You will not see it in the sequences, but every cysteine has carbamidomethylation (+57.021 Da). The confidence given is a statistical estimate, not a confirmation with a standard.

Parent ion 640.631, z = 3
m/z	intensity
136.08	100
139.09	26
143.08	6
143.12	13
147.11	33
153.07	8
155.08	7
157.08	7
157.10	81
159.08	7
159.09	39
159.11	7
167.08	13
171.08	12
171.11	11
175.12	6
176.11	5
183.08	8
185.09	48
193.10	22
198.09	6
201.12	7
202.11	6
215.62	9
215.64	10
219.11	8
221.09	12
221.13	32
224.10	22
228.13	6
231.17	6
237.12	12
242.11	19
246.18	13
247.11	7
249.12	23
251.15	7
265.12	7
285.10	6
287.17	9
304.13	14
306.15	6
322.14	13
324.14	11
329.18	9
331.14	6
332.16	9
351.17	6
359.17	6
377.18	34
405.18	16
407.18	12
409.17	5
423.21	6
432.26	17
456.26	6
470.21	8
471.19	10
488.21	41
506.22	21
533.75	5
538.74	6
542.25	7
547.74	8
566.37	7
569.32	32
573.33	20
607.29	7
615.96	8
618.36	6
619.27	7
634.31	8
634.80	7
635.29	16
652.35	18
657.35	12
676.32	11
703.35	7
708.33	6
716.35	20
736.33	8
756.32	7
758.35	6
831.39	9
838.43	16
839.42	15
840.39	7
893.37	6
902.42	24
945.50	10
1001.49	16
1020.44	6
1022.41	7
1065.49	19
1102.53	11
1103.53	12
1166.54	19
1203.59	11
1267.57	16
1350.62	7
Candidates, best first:
1. [Delta:H(2)C(2)]-ASGYTFTTYWM[Oxidation]HWVK (confidence 0.90)
PTMs: an acetaldehyde adduct on the N-terminus and oxidation on M11 | Calculated monoisotopic mass: 1918.8712 Da | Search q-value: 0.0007 | Protein: ScFv 6H8 protein (scFv 6H8, Q7TQM2) | Protein positions: 24-38 | Protein's organism: Mus musculus | Observed mass: 1918.871 Da | Residues whose order the peaks leave open: A1-S2
Marked peaks: 147.11 [y1]; 246.18 [y2]; 432.26 [y3]; 569.32 [y4]; 716.35 [y5]; 902.42 [y6]; 1065.49 [y7]; 1166.54 [y8]; 1267.57 [y9]; 634.31 [y9²⁺]; 758.35 [y11²⁺]; 185.09 [b2]; 242.11 [b3]; 405.18 [b4]; 506.22 [b5]; 838.43 [y6-CH4SO]; 1001.49 [y7-CH4SO]; 1203.59 [y9-CH4SO]; 167.08 [b2-H2O]; 224.10 [b3-H2O]; 488.21 [b5-H2O]; 635.29 [b6-H2O]; 736.33 [b7-H2O]; 157.10 [a2]; 377.18 [a4]; 193.10 [int(GY-CO)]; 221.09 [int(GY)]; 221.13 [int(TF-CO)]; 237.12 [int(YT-CO)]; 247.11 [int(YT-H2O)]; 249.12 [int(TF)]; 265.12 [int(YT)]; 285.10 [int(M[Oxidation]H)]; 324.14 [int(HW)]; 409.17 [int(SGYT)]; 423.21 [int(HWV)]; 136.08 [imm. Y]; 159.09 [imm. W]

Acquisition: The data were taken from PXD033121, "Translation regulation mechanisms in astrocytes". Organism of origin: Mus musculus. Protein digestion was performed with trypsin. Mass spectrometer: Q Exactive HF. Fragmentation method: HCD.